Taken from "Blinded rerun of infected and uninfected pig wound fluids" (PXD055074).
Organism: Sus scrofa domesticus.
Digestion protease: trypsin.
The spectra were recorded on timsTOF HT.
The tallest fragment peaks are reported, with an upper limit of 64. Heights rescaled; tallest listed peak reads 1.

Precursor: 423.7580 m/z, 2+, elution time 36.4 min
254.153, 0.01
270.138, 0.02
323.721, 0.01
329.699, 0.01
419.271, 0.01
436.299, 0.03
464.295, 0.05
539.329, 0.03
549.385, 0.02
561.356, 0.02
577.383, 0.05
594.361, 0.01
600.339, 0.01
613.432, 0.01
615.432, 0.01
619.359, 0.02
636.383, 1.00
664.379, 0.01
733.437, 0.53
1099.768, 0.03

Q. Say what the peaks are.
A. {"539.329": "y5", "636.383": "y6 +P", "733.437": "y7 +P", "464.295": "b4", "577.383": "b5 +I", "619.359": "y6-NH3", "549.385": "a5"}

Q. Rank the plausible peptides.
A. LPPRIPPG
Certainty: high, 99%

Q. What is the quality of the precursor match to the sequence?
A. The calculated value is m/z 423.7634, and the resulting error is -12.8 ppm.

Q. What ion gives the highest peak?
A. The ion y6 gives the peak at m/z 636.383; it corresponds to the last 6 residues (PRIPPG), charge 1+.

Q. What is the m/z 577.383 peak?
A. What appears at m/z 577.383 is b5, namely the first 5 residues (LPPRI), charge 1+.

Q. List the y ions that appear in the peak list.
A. y5, y6 and y7.